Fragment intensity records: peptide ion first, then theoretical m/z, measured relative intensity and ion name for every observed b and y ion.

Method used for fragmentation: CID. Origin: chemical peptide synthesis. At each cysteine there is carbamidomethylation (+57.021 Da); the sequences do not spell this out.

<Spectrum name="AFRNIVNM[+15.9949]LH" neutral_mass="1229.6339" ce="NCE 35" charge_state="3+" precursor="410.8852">
<masses>701.41 629.31 602.34 580.31 538.29 530.24 506.77 489.26 481.75 416.20 375.21 371.70 351.21 315.16 301.67 269.16 265.62 156.08</masses>
<heights>32 84 221 42 21 1000 116 32 32 11 32 11 358 63 126 32 53 105</heights>
<assignment>"b6" "y5" "b5" "y9^2+" "b9^2+" "y4" "y8^2+" "b4" "b8^2+" "y3" "b3" "y6^2+" "b6^2+" "y5^2+" "b5^2+" "y2" "y4^2+" "y1"</assignment>
</Spectrum>

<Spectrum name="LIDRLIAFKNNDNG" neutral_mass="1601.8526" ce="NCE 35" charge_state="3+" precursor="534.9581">
<masses>942.58 879.40 808.36 795.51 764.42 745.39 724.47 707.40 688.85 661.29 649.88 631.34 611.39 592.86 498.30 496.74 471.79 440.20 419.15 404.68 398.26 362.74 342.20 306.20 249.66 227.18 190.08</masses>
<heights>39 235 157 216 137 78 373 1000 843 118 196 39 255 20 196 137 510 314 20 118 451 529 78 39 20 216 39</heights>
<assignment>"b8" "y8" "y7" "b7" "b13^2+" "y13^2+" "b6" "b12^2+" "y12^2+" "y6" "b11^2+" "y11^2+" "b5" "b10^2+" "b4" "y9^2+" "b8^2+" "y8^2+" "y4" "y7^2+" "b7^2+" "b6^2+" "b3" "b5^2+" "b4^2+" "b2" "y2"</assignment>
</Spectrum>

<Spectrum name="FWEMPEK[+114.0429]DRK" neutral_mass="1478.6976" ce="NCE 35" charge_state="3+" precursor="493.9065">
<masses>667.30 666.82 594.24 589.25 573.78 509.26 463.20 443.74 334.15 330.69 303.21</masses>
<heights>120 140 10 10 1000 130 30 110 150 20 40</heights>
<assignment>"b9^2+" "y9^2+" "b4" "b8^2+" "y8^2+" "y7^2+" "b3" "y6^2+" "b2" "y4^2+" "y2"</assignment>
</Spectrum>

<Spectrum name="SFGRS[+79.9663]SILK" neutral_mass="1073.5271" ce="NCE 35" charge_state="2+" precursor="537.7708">
<masses>928.43 840.43 815.34 783.41 702.26 627.31 615.23 494.25 464.72 460.31 448.23 420.72 408.18 392.21 373.28 351.63 314.16 308.12 292.13 260.20 235.11 230.66 224.62</masses>
<heights>1000 210 560 40 120 100 160 300 30 450 210 960 50 210 290 20 20 20 110 620 160 20 20</heights>
<assignment>"b8" "y7" "b7" "y6" "b6" "y5" "b5" "y8^2+" "b8^2+" "y4" "b4" "y7^2+" "b7^2+" "y6^2+" "y3" "b6^2+" "y5^2+" "b5^2+" "b3" "y2" "b2" "y4^2+" "b4^2+"</assignment>
</Spectrum>

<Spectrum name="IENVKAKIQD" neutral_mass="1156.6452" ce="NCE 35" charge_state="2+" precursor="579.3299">
<masses>1044.57 1024.61 915.53 896.56 801.48 783.47 702.41 655.38 584.34 574.32 522.79 512.81 503.28 458.27 456.25 448.78 392.24 375.19 357.18 262.10 243.13</masses>
<heights>20 20 220 260 260 120 580 200 40 80 540 1000 440 840 280 80 60 100 300 200 220</heights>
<assignment>"y9" "b9" "y8" "b8" "y7" "b7" "y6" "b6" "b5" "y5" "y9^2+" "b9^2+" "y4" "y8^2+" "b4" "b8^2+" "b7^2+" "y3" "b3" "y2" "b2"</assignment>
</Spectrum>

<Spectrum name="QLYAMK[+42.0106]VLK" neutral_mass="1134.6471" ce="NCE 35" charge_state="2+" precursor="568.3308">
<masses>1007.60 989.55 894.51 876.46 777.40 731.45 660.41 607.29 529.37 504.30 495.28 476.25 447.76 438.74 405.21 389.20 366.23 359.27 330.71 260.20 242.15</masses>
<heights>50 260 790 80 60 550 730 90 1000 70 30 40 440 30 180 70 60 310 10 220 180</heights>
<assignment>"y8" "b8" "y7" "b7" "b6" "y6" "y5" "b5" "y4" "y8^2+" "b8^2+" "b4" "y7^2+" "b7^2+" "b3" "b6^2+" "y6^2+" "y3" "y5^2+" "y2" "b2"</assignment>
</Spectrum>

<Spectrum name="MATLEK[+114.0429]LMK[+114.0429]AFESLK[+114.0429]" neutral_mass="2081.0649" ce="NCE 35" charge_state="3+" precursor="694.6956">
<masses>1345.70 1294.68 1274.66 1181.60 1050.56 1032.52 976.02 940.50 911.47 901.48 889.98 854.92 833.44 811.41 808.42 788.40 768.91 746.89 737.38 673.35 647.84 637.83 591.30 590.31 546.26 525.78 516.76 461.27 451.24 417.22 404.71 394.70 374.24 369.20 304.13 295.66 261.16 231.14 203.08</masses>
<heights>10 10 40 60 110 320 1000 800 460 310 280 280 350 460 490 150 350 260 540 510 70 550 480 280 140 260 70 530 90 30 50 40 390 50 120 20 790 10 50</heights>
<assignment>"b10" "y9" "b9" "y8" "y7" "b8" "y14^2+" "y13^2+" "b14^2+" "b7" "y12^2+" "b13^2+" "y11^2+" "b12^2+" "y6" "b6" "y10^2+" "b11^2+" "y5" "b10^2+" "y9^2+" "b9^2+" "y8^2+" "y4" "b5" "y7^2+" "b8^2+" "y3" "b7^2+" "b4" "y6^2+" "b6^2+" "y2" "y5^2+" "b3" "y4^2+" "y1" "y3^2+" "b2"</assignment>
</Spectrum>